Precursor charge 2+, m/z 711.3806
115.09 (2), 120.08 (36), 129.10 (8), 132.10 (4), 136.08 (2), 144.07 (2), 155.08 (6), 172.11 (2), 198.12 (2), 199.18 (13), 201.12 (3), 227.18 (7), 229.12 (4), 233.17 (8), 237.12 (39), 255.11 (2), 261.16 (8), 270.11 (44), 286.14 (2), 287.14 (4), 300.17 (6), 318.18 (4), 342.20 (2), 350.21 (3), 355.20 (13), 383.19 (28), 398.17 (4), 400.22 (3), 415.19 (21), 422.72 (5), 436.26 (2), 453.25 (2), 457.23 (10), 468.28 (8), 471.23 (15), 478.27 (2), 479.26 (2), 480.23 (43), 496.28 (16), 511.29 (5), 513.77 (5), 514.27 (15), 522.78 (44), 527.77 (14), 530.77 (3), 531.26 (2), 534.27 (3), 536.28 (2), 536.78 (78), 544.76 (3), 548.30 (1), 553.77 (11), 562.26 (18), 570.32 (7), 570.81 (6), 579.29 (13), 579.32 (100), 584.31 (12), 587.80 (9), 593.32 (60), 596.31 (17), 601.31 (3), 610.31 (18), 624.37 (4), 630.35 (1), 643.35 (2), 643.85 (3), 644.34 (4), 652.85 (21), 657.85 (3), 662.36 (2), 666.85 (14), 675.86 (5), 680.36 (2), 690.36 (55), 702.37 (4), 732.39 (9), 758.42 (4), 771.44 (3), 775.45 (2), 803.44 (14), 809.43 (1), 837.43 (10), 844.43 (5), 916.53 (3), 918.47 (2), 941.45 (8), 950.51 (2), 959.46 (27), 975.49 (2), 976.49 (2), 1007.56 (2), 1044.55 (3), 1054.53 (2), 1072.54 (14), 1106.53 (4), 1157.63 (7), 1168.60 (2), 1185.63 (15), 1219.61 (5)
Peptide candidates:
1. (ac)-TRDFKPGDLIFA (confident, 99%)
Molecular formula: C66H100N16O19 | Monoisotopic mass: 1420.7351 Da | Protein: PC4 and SFRS1-interacting protein (Psip1, Q99JF8) | Protein positions: 2-13 | Protein's organism: Mus musculus | Observed mass: 1420.747 Da
Ion assignments: 120.08 -> immonium F; 144.07 -> b1; 155.08 -> int(PG); 199.18 -> int(LI-28); 201.12 -> int(DL-28); 227.18 -> int(LI); 229.12 -> int(DL); 233.17 -> int(IF-28); 237.12 -> y2; 261.16 -> int(IF); 270.11 -> int(PGD); 286.14 -> int(GDL); 300.17 -> b2; 342.20 -> int(DLI); 350.21 -> y3; 383.19 -> int(PGDL); 398.17 -> b3-17; 415.19 -> b3; 422.72 -> b7^2; 471.23 -> b8-18^2; 480.23 -> b8^2; 496.28 -> int(PGDLI); 527.77 -> b9-18^2; 534.27 -> a4; 536.78 -> b9^2; 562.26 -> b4; 584.31 -> b10-18^2; 593.32 -> b10^2; 643.35 -> int(PGDLIF); 657.85 -> b11-18^2; 662.36 -> a5; 666.85 -> b11^2; 690.36 -> b5; 702.37 -> precursor-18^2; 732.39 -> y7; 844.43 -> b7; 941.45 -> b8-18; 959.46 -> b8; 1007.56 -> y9; 1044.55 -> a9; 1054.53 -> b9-18; 1072.54 -> b9; 1157.63 -> a10; 1168.60 -> b10-17; 1185.63 -> b10

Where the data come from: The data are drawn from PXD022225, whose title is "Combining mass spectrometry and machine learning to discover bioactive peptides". The sample derives from Mus musculus. Sample details: material: brain; strain: C57BL/KS; genotype: Lepr db/+; health: lean control; time: age 15 weeks. Peptides analyzed as is, no protease digest. Spectra were acquired by HCD fragmentation.